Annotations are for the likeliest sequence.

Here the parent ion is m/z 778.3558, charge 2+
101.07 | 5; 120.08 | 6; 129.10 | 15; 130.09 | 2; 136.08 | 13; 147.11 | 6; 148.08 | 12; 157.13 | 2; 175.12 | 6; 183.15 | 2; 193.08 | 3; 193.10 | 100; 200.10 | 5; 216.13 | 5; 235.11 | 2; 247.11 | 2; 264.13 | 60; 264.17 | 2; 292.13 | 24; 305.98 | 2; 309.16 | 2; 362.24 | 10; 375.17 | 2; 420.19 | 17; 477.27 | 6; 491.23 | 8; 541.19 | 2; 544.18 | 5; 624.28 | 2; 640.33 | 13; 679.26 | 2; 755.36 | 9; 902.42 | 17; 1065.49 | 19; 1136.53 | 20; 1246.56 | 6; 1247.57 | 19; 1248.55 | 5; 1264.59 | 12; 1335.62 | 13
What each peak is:
  147.11 y1+ +K
  362.24 y3+ +SK
  477.27 y4+ +D
  640.33 y5+ +Y
  755.36 y6+ +D
  902.42 y7+ +F
  1065.49 y8+ +Y
  1136.53 y9+ +A
  1264.59 y10+ +Q
  1335.62 y11+ +A
  292.13 b2+ +(cam)-YA
  420.19 b3+ +Q
  491.23 b4+ +A
  129.10 y1-H2O+
  130.09 y1-NH3+
  1246.56 y10-H2O+
  1247.57 y10-NH3+
  624.28 y10-NH3++
  193.10 a1+
  264.13 a2+
  200.10 int AQ
  216.13 int SK
  235.11 int AY
  541.19 int FDYD
  101.07 immonium Q
  120.08 immonium F
  136.08 immonium Y
Best hit: (cam)-YAQAYFDYDSKK
Certainty: fair
Precursor neutral mass: 1554.697 Da

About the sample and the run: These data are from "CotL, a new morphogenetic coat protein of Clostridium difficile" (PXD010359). The sample was taken from Clostridioides difficile 630. Sample details: strain: 630; material: spores; extract: total spore proteins, urea 8 M. Protease used: trypsin. The peptide ions were fragmented by HCD; the mass spectrometer was Q Exactive HF.